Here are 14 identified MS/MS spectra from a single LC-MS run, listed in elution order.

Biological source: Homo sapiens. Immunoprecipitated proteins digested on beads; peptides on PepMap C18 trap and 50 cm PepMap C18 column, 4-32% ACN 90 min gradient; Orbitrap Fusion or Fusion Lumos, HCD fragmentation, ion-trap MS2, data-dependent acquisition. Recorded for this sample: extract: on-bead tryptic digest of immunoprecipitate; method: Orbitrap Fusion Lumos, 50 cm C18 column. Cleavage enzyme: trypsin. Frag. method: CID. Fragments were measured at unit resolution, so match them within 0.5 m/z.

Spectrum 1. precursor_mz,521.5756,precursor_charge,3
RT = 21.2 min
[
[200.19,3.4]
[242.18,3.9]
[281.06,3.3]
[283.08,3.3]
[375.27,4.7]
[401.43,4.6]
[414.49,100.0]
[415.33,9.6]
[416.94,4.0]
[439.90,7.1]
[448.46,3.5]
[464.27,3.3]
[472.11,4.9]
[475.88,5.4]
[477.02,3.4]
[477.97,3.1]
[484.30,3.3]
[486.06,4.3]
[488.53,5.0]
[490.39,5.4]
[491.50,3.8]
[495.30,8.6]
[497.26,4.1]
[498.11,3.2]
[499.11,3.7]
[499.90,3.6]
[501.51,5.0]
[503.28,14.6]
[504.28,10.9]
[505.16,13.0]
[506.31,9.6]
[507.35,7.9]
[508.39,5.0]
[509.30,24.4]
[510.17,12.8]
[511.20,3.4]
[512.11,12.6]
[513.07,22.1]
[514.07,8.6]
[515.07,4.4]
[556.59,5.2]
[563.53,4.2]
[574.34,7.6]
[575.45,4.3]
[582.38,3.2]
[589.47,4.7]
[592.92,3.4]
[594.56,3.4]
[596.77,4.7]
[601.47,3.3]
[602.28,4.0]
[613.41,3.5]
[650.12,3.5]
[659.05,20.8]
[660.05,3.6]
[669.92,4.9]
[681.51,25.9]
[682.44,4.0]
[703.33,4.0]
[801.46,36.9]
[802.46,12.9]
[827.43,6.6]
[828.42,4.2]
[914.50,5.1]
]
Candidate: DMNEKELEAQEAR [0.90]
Precursor error: +0.5 ppm
Bond coverage: 5 of 12
Fragment matches:
375.27  y3 +EAR
503.28  y4 +Q
574.34  y5 +A
703.33  y6 +E
659.05  y11^2+
495.30  b8^2+

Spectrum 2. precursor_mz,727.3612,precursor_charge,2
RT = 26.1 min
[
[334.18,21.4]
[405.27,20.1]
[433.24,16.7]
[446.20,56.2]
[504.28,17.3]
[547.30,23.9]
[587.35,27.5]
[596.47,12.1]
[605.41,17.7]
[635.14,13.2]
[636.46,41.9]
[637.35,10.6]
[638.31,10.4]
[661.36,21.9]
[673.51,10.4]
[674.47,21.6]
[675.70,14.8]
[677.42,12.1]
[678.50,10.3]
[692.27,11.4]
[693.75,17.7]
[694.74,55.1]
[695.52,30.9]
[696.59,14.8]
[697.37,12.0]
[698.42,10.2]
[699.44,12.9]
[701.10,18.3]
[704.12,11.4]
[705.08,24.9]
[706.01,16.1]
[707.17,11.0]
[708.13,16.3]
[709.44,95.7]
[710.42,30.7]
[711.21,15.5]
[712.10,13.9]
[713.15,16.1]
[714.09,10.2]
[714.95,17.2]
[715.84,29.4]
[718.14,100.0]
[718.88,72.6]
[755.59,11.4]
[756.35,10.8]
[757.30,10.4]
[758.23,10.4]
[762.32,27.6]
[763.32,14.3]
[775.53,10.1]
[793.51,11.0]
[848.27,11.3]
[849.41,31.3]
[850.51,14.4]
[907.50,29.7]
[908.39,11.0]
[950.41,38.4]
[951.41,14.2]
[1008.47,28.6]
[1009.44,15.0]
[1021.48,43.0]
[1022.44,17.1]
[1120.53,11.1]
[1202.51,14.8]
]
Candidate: VYAVATSTNTPCAR [0.90]
Fragment matches:
446.20  y4
547.30  y5 +T
661.36  y6 +N
762.32  y7 +T
849.41  y8 +S
950.41  y9 +T
1021.48  y10 +A
1120.53  y11 +V
596.47  y12^2+ +A
334.18  b3 +VYA
433.24  b4 +V
504.28  b5 +A
605.41  b6 +T
692.27  b7 +S
793.51  b8 +T
907.50  b9 +N
1008.47  b10 +T
587.35  b6-18
405.27  a4
718.14  precursor-18^2+
763.32  y7 isotope
850.51  y8 isotope
908.39  b9 isotope
951.41  y9 isotope
1009.44  b10 isotope
1022.44  y10 isotope

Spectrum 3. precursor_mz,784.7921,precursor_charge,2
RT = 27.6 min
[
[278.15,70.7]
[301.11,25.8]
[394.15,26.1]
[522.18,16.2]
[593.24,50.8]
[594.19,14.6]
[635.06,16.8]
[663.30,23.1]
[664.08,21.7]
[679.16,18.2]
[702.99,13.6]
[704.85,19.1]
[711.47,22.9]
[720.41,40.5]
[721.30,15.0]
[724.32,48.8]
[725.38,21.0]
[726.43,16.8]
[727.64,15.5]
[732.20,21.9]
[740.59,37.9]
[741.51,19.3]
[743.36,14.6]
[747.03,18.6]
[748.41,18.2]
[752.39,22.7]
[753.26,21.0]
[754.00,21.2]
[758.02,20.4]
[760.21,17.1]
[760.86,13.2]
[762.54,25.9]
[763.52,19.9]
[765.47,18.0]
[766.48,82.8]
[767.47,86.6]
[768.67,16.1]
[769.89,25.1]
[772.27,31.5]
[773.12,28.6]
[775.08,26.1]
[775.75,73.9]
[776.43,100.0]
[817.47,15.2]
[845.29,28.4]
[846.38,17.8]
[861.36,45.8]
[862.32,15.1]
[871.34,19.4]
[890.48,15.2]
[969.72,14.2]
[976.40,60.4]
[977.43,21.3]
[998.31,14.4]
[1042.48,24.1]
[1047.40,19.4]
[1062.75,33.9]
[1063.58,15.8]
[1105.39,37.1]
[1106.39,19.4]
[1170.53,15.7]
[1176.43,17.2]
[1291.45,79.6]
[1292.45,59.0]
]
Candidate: [+42.0106]-SNGYEDHMAEDCR [0.90]
Fragment matches:
278.15  y2 +CR
522.18  y4 +ED
724.32  y6 +MA
861.36  y7 +H
976.40  y8 +D
1105.39  y9 +E
663.30  y11^2+ +GY
720.41  y12^2+ +N
301.11  b3 +[+42.0106]-SNG
845.29  b7
1047.40  b9 +MA
1176.43  b10 +E
1291.45  b11 +D
593.24  y5 or b5
775.75  precursor-18^2+
725.38  y6 isotope
846.38  b7 isotope
862.32  y7 isotope
977.43  y8 isotope
1106.39  y9 isotope
1292.45  b11 isotope

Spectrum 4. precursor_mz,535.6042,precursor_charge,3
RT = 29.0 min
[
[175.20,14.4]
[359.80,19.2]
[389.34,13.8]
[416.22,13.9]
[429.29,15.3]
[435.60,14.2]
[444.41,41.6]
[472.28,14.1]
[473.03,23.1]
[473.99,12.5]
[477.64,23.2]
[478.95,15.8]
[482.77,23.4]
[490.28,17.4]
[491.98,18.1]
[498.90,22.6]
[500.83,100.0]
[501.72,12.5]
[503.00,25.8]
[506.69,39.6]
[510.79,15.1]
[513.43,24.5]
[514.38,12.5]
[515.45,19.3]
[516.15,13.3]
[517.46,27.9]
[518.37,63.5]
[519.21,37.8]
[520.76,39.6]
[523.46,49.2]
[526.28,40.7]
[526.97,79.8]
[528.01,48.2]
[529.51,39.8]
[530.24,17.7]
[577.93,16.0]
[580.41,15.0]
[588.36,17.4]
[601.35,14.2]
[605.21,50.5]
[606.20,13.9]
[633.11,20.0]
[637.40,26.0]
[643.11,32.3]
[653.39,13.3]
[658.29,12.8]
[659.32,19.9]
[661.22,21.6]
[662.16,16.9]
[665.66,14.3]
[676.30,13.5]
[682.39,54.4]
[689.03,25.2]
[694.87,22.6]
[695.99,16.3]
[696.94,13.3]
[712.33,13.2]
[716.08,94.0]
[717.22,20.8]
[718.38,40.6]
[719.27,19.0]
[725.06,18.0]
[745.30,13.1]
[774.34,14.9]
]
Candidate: DKECGQLLISENQK [0.90]
Fragment matches:
389.34  y3 +NQK
518.37  y4 +E
605.21  y5 +S
718.38  y6 +I
416.22  y7^2+ +L
473.03  y8^2+ +L
745.30  y13^2+
661.22  b6
774.34  b7 +L
444.41  b8^2+ +L
500.83  b9^2+ +I
516.15  b5-17
606.20  y5 isotope
719.27  y6 isotope

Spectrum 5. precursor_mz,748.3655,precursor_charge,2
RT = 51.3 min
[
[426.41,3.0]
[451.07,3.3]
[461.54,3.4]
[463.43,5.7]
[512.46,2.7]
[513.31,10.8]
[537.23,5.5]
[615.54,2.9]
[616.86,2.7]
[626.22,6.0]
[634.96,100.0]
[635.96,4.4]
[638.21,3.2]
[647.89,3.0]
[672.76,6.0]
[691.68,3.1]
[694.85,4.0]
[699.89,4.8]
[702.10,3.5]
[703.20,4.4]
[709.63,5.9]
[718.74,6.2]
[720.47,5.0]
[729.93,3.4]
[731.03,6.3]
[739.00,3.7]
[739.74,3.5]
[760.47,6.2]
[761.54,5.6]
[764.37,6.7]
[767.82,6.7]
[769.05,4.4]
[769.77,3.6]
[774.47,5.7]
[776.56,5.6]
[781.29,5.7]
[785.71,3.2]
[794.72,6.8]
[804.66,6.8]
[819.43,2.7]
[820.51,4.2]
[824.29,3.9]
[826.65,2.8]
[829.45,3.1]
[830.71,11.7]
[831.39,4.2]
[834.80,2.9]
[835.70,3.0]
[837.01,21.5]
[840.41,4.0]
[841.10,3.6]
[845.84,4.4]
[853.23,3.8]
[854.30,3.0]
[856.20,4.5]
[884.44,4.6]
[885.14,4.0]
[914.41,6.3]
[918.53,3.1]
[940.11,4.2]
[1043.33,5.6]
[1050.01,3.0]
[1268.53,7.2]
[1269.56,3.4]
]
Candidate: LNPQEYLTSTACR [0.90]
Fragment matches:
537.23  y5
638.21  y6 +T
914.41  y8 +YL
1268.53  y11 +PQE
634.96  y11^2+
513.31  y9-18^2+
840.41  b7-18
1269.56  y11 isotope

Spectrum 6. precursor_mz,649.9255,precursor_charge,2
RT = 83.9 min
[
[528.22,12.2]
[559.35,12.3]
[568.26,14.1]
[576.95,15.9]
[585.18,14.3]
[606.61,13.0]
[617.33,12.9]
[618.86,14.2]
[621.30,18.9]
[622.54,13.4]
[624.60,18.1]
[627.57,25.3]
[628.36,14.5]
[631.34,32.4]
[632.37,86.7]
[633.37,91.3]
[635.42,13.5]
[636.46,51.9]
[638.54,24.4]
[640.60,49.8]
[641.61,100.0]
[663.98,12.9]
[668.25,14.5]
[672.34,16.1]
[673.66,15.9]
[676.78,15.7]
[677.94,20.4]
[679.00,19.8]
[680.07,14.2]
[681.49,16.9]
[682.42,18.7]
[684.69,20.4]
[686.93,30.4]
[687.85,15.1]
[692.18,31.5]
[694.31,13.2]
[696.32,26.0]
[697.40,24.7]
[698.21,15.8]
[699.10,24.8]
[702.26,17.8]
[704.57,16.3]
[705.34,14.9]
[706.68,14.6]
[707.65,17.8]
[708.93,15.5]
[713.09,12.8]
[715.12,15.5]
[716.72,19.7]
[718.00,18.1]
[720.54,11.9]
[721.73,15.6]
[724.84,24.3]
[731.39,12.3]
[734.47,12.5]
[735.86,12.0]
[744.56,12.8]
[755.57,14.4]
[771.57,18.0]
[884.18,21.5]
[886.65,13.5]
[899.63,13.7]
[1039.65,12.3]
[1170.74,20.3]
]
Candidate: KSALQVLVSILK [0.99]
Precursor error: +2.4 ppm
Bond coverage: 6 of 11
Fragment matches:
559.35  y5
672.34  y6 +L
771.57  y7 +V
899.63  y8 +Q
1170.74  y11 +SAL
528.22  b5
1039.65  b10
640.60  precursor-18^2+

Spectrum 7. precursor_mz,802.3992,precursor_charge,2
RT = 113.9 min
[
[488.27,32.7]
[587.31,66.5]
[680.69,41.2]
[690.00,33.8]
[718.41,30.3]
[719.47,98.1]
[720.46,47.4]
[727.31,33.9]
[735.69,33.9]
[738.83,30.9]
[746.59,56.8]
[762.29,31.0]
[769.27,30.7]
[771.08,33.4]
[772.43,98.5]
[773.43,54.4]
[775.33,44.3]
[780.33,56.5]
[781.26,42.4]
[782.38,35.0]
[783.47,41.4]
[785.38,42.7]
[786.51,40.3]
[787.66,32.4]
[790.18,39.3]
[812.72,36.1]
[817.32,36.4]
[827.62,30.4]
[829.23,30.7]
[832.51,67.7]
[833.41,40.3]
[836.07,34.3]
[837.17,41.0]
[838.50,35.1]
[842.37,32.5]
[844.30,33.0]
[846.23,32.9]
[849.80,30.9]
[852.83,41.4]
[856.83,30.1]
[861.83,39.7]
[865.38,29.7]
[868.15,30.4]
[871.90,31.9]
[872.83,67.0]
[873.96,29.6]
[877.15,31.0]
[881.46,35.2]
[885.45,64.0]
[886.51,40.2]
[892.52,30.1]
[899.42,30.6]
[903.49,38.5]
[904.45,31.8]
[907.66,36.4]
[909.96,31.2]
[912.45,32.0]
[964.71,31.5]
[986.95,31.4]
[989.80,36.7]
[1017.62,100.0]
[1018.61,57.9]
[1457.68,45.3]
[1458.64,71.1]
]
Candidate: [+42.0106]-AMDQVNALCEQLVK [0.90]
Fragment matches:
719.47  y6
832.51  y7 +L
903.49  y8 +A
1017.62  y9 +N
488.27  b4
587.31  b5 +V
772.43  b7 +NA
885.45  b8 +L
1457.68  b13
720.46  y6 isotope
773.43  b7 isotope
833.41  y7 isotope
886.51  b8 isotope
1018.61  y9 isotope

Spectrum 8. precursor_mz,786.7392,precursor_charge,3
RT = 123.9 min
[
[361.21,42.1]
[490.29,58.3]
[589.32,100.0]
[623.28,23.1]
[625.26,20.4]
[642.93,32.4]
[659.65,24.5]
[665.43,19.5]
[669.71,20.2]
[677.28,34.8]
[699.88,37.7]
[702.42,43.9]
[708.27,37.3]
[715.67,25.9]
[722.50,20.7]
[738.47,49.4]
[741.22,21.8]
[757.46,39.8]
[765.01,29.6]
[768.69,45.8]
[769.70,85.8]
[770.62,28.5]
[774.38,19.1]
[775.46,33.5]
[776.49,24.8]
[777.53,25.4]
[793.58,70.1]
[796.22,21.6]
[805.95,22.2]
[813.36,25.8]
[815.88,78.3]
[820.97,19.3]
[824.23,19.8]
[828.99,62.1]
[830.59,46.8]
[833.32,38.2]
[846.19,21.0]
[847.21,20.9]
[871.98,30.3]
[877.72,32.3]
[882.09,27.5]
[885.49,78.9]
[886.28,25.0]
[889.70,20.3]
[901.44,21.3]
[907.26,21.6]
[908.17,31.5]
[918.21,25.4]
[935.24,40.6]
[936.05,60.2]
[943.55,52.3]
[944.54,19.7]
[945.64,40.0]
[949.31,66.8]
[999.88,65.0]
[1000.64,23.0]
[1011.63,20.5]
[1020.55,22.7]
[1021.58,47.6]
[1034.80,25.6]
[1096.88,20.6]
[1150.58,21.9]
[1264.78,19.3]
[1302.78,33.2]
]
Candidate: ELDLSNNCLGDAGILQLVESVR [0.90]
Fragment matches:
361.21  y3 +SVR
490.29  y4 +E
589.32  y5 +V
702.42  y6 +L
830.59  y7 +Q
943.55  y8 +L
901.44  y17^2+
623.28  b12^2+
708.27  b14^2+ +GI
765.01  b15^2+ +L
828.99  b16^2+ +Q
885.49  b17^2+ +L
935.24  b18^2+ +V
999.88  b19^2+ +E
813.36  y7-17
642.93  b13-18^2+

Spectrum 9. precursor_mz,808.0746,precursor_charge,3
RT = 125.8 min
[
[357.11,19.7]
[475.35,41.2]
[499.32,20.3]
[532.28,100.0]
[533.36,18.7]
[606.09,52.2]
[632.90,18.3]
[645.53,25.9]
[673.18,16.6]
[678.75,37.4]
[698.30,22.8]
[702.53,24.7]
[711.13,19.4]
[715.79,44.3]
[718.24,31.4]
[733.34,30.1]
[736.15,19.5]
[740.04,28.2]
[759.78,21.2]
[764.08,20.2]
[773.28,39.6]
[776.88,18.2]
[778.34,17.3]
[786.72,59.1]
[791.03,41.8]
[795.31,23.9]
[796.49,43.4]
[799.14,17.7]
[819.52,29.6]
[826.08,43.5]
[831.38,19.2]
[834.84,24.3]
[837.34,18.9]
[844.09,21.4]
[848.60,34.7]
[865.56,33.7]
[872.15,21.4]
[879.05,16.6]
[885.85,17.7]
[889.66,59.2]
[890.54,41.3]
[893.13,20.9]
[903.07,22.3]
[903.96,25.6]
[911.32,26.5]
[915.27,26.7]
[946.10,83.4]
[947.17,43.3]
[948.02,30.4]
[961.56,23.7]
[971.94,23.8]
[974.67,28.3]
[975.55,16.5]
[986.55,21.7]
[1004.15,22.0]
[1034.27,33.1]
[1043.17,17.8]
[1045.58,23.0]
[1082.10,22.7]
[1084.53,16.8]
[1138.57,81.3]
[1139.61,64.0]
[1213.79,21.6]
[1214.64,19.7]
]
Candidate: AAEGGLSSPEFSELCIWLGSQIK [0.90]
Fragment matches:
475.35  y4
532.28  y5 +G
831.38  y7 +WL
499.32  b6
673.18  b8 +SS
740.04  b15^2+
796.49  b16^2+ +I
889.66  b17^2+ +W
946.10  b18^2+ +L
974.67  b19^2+ +G
1082.10  b21^2+ +SQ
1138.57  b22^2+ +I
645.53  y6 or y11^2+
533.36  y5 isotope

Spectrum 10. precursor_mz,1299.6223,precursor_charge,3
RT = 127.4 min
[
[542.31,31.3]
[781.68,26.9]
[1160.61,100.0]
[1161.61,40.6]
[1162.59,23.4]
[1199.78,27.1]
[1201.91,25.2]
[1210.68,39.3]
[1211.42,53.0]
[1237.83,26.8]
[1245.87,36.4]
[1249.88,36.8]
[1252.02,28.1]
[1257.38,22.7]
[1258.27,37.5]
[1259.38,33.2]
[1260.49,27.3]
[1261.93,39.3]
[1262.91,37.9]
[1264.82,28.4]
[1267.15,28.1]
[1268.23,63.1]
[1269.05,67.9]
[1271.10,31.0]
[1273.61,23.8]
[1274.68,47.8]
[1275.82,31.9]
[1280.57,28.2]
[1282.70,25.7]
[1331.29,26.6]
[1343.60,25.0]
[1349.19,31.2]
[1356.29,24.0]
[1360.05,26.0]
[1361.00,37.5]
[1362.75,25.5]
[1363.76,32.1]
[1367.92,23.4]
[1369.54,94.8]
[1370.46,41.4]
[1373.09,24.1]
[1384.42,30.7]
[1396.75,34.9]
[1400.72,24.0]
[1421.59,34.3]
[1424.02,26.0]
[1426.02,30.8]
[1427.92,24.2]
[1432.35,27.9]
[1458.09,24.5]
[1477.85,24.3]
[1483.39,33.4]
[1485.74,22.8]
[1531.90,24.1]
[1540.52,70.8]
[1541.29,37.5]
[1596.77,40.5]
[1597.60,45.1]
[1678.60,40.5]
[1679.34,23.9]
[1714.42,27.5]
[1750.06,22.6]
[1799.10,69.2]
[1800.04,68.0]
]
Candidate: [+42.0106]-AGWNAYIDNLMADGTCQDAAIVGYKDSPSVWAAVPGK [0.90]
Fragment matches:
781.68  y15^2+
1210.68  y24^2+
1268.23  y25^2+ +D
1369.54  y27^2+ +MA
1426.02  y28^2+ +L
1540.52  y30^2+ +DN
1596.77  y31^2+ +I
1160.61  b10
1362.75  b12 +MA
1477.85  b13 +D
1799.10  b34^2+
1273.61  b11-18
542.31  y6 or b5
1678.60  y32^2+ or b31^2+
1161.61  b10 isotope

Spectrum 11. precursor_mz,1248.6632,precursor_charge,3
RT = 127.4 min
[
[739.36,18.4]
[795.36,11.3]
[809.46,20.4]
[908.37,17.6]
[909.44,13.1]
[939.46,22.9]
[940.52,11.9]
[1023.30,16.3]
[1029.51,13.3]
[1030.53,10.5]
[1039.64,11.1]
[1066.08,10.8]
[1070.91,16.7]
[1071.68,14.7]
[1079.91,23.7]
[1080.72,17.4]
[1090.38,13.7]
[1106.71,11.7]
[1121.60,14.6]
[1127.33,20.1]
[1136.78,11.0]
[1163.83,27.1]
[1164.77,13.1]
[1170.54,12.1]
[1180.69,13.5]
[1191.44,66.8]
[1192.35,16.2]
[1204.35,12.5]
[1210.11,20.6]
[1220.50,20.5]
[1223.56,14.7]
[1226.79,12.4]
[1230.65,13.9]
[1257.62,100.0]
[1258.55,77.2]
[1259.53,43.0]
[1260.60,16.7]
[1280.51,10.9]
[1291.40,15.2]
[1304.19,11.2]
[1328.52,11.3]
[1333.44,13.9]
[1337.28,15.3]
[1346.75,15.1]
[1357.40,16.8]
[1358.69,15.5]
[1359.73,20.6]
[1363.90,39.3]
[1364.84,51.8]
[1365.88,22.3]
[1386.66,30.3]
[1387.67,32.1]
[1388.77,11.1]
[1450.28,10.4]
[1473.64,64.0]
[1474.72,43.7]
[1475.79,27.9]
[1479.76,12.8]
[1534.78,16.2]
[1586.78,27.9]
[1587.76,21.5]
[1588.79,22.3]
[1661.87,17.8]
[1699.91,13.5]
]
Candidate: IVVIPGKVEEVSLPEQVDIIISEPMGYMLFNER [0.90]
Precursor error: +3.0 ppm
Bond coverage: 9 of 32
Fragment matches:
809.46  y6
1029.51  y8 +GY
1257.62  y10 +PM
1386.66  y11 +E
1473.64  y12 +S
1586.78  y13 +I
1699.91  y14 +I
1191.44  y20^2+
1291.40  y22^2+ +SL
1163.83  b11
1363.90  b13 +SL
1023.30  b19^2+
1079.91  b20^2+ +I
1127.33  b21-18^2+
1030.53  y8 isotope
1164.77  b11 isotope
1258.55  y10 isotope
1387.67  y11 isotope
1474.72  y12 isotope
1587.76  y13 isotope

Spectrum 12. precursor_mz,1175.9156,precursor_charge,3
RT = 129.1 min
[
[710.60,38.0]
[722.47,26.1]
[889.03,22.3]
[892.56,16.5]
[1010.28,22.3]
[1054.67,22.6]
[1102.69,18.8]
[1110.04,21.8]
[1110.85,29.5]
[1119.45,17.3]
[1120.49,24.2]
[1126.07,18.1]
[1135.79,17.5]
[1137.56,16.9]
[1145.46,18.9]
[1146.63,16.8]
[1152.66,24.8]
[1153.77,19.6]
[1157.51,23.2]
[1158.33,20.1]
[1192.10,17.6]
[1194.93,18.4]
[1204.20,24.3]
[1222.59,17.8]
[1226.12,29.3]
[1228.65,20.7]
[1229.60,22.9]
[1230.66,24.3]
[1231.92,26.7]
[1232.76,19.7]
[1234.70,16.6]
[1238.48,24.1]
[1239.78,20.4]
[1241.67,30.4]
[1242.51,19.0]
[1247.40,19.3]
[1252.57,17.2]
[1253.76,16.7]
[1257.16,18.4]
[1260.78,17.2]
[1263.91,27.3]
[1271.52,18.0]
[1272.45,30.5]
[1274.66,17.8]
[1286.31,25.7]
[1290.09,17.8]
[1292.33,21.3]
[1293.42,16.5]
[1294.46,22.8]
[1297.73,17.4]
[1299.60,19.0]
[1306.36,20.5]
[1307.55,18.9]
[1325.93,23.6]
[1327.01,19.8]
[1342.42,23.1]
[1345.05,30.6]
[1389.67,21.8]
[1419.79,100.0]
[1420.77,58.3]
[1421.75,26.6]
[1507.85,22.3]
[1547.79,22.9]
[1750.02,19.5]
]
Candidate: SMLASLQLANDYTVEITQQPGLEMAVDTMSLR [0.90]
Precursor error: +1.4 ppm
Bond coverage: 11 of 31
Fragment matches:
722.47  y6
892.56  y8 +AV
1152.66  y10 +EM
1419.79  y13 +PGL
710.60  y13^2+
1547.79  y14 +Q
889.03  y16^2+ +TQ
1010.28  y18^2+ +EI
1110.04  y20^2+ +TV
1306.36  y23^2+ +NDY
1507.85  b14
1750.02  b16 +EI
1102.69  b20^2+
1252.57  b23^2+ +GLE
1153.77  y10 isotope
1420.77  y13 isotope

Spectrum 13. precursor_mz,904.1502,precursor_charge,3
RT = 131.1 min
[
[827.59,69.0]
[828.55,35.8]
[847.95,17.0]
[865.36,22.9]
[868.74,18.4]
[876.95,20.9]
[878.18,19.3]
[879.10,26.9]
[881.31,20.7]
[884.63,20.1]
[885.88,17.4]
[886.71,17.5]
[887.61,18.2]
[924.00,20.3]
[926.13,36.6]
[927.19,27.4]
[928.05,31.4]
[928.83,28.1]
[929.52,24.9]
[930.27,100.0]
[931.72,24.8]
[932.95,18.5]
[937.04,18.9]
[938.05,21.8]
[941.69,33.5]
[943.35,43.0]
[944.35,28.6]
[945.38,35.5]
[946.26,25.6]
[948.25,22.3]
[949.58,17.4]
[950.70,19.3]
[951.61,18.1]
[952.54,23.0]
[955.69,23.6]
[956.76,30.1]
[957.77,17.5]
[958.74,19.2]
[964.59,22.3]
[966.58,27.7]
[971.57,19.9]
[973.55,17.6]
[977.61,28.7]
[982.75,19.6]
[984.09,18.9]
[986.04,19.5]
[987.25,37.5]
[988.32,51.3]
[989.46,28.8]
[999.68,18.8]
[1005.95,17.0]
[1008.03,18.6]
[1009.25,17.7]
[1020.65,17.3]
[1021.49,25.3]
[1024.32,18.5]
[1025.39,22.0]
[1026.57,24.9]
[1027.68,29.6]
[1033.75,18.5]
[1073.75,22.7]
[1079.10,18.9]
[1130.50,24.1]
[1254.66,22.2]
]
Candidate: VILSTNIAETSITINDVVYVIDSCK [0.90]
Fragment matches:
827.59  y7
1254.66  y11
941.69  b9
1024.32  b19^2+
1073.75  b20^2+ +V
1130.50  b21^2+ +I
828.55  y7 isotope

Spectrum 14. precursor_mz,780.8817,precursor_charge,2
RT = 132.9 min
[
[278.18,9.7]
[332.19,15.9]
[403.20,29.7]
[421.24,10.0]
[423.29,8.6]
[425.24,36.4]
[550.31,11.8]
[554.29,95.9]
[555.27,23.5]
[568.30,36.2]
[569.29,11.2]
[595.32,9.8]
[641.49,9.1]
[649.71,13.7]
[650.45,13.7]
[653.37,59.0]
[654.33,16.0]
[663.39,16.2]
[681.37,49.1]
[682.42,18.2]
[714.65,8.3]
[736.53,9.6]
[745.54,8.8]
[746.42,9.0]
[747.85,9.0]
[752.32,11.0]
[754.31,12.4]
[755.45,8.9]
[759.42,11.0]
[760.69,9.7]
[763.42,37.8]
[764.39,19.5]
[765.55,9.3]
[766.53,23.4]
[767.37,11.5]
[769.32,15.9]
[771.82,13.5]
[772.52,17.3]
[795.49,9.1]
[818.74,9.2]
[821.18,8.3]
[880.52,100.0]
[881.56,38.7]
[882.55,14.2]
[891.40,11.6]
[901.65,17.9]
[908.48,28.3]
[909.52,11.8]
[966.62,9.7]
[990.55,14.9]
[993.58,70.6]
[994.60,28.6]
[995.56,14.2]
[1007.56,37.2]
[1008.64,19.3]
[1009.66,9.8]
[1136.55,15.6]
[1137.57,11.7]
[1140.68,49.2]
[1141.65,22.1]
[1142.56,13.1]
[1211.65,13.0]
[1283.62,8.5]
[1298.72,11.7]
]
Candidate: DFSAFINLVEFCR [0.90]
Fragment matches:
278.18  y2 +CR
425.24  y3 +F
554.29  y4 +E
653.37  y5 +V
766.53  y6 +L
880.52  y7 +N
993.58  y8 +I
1140.68  y9 +F
1211.65  y10 +A
1298.72  y11 +S
421.24  b4
568.30  b5 +F
681.37  b6 +I
795.49  b7 +N
908.48  b8 +L
1007.56  b9 +V
1136.55  b10 +E
1283.62  b11 +F
332.19  b3-18
403.20  b4-18
550.31  b5-18
663.39  b6-18
891.40  b8-17
990.55  b9-17
771.82  precursor-18^2+
555.27  y4 isotope
569.29  b5 isotope
654.33  y5 isotope
682.42  b6 isotope
767.37  y6 isotope
881.56  y7 isotope
909.52  b8 isotope
994.60  y8 isotope
1008.64  b9 isotope
1137.57  b10 isotope
1141.65  y9 isotope